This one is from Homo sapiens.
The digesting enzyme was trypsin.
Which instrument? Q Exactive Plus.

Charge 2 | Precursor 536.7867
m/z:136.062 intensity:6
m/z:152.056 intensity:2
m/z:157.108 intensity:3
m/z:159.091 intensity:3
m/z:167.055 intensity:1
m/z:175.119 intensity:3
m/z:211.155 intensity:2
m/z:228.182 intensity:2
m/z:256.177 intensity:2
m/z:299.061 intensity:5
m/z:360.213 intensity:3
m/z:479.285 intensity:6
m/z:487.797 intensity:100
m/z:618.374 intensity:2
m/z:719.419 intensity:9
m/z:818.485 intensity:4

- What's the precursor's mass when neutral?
  1071.559 Da, found by subtracting 1.00728 from the m/z and multiplying the difference by 2.

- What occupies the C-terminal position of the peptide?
  Residue: arginine (R).

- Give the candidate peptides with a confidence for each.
  RVPPPALS[Phospho]R
Confidence: high, 99%

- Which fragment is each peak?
  prec-H3PO4++ = 487.797; y7-H3PO4 = 719.419; y8-H3PO4 = 818.485; y1-H2O = 157.108; y1 = 175.119; y7-H3PO4++ = 360.213; b2 = 256.177; b6 = 618.374; a2 = 228.182

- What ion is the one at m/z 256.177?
  The peak at m/z 256.177 is b2: the first 2 residues (RV), charge 1+.

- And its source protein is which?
  Eukaryotic translation initiation factor 3 subunit A (EIF3A, Q14152), residues 1329 to 1337.